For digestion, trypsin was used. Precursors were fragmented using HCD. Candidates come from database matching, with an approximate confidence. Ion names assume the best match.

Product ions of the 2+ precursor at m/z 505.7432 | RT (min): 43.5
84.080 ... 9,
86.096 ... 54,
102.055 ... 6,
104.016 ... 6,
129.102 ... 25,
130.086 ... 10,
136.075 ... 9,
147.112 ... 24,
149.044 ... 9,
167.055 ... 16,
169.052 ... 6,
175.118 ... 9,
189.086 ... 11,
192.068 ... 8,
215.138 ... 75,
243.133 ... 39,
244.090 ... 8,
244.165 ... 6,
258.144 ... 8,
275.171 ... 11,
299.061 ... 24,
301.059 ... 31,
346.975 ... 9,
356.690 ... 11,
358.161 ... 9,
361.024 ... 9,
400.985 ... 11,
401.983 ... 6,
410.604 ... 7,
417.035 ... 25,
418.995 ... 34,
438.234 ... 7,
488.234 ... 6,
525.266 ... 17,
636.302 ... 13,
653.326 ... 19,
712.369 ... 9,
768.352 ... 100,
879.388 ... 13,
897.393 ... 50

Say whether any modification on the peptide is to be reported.
No.

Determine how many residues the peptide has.
8 residues long.

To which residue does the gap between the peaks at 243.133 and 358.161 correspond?
The gap comes to 115.028. The residue that fits is aspartate (D), residue mass 115.027.

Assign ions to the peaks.
147.11 -> y1 | 275.17 -> y2 | 438.23 -> y3 | 525.27 -> y4 | 653.33 -> y5 | 768.35 -> y6 | 897.39 -> y7 | 243.13 -> b2 | 358.16 -> b3 | 129.10 -> y1-H2O | 130.09 -> y1-NH3 | 258.14 -> y2-NH3 | 636.30 -> y5-NH3 | 879.39 -> y7-H2O | 215.14 -> a2 | 244.09 -> int DQ | 84.08 -> Imm-K-NH3 | 86.10 -> Imm-L/I | 102.06 -> Imm-E | 136.08 -> Imm-Y

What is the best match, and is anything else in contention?
LEDQSYQK, 99%

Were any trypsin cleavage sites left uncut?
No.